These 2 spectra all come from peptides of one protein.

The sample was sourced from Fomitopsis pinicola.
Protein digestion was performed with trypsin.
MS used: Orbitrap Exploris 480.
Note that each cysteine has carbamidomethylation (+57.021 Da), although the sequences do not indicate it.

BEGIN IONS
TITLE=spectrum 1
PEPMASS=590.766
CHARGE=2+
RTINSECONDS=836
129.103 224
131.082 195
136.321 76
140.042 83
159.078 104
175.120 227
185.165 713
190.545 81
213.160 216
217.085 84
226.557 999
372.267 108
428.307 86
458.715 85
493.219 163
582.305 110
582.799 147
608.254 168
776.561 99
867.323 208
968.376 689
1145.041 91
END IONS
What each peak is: 185.165 (a2), 968.376 (y9), 175.120 (y1), 213.160 (b2), 867.323 (y8), 131.082 (internal-TG-CO), 608.254 (y5), 493.219 (y4), 159.078 (internal-TG)
First choice: LVTGSDDGTCR 0.99

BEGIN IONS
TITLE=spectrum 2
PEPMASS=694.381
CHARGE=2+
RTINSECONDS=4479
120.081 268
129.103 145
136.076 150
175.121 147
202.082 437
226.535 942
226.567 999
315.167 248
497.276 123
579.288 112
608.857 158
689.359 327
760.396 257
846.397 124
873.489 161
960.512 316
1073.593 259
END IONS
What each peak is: 202.082 (b2), 689.359 (y7), 960.512 (y10), 1073.593 (y11), 760.396 (y8), 315.167 (b3), 175.121 (y1), 497.276 (b5-H2O)
First choice: SNILSLAGITGGER 0.99

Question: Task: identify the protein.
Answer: Uncharacterized protein (FOMPIDRAFT_1050779, S8E7H3, Fomitopsis schrenkii).

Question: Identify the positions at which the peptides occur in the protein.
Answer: SNILSLAGITGGER (489-502), LVTGSDDGTCR (686-696).

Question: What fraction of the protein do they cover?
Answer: Coverage: 25 of 834 residues, 3%.